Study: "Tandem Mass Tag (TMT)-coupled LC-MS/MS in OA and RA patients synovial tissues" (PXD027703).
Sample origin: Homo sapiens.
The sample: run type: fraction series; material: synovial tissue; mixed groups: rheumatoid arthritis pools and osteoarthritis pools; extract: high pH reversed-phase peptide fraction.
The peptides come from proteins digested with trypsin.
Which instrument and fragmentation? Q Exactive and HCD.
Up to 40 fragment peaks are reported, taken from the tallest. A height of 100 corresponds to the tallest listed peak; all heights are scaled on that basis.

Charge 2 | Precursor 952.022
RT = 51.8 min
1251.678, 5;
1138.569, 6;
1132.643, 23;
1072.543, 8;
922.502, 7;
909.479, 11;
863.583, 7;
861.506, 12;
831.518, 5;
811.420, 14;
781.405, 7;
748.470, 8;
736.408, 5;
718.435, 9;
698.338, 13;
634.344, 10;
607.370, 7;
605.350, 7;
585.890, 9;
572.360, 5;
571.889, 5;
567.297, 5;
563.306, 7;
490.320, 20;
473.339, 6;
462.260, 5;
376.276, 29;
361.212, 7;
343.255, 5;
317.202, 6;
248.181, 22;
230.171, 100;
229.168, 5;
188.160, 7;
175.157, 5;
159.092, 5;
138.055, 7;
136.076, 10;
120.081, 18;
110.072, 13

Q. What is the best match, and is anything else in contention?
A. (tmt)-MTTAFQYIIDNK(tmt), probability 99%

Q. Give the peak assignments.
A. 376.276 y1, 490.320 y2, 605.350 y3, 718.435 y4, 831.518 y5, 361.212 b1, 462.260 b2, 563.306 b3, 634.344 b4, 781.405 b5, 909.479 b6, 1072.543 b7, 1251.678 y8-H2O, 120.081 imm F, 136.076 imm Y, 230.171 tag ion

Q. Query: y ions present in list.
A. y1, y2, y3, y4 and y5.

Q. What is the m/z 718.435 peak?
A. The peak at m/z 718.435 is the ion y4, which here means the last 4 residues (IDNK), charge 1+.

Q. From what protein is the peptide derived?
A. Cathepsin S (CTSS, P25774), residues 185 to 196.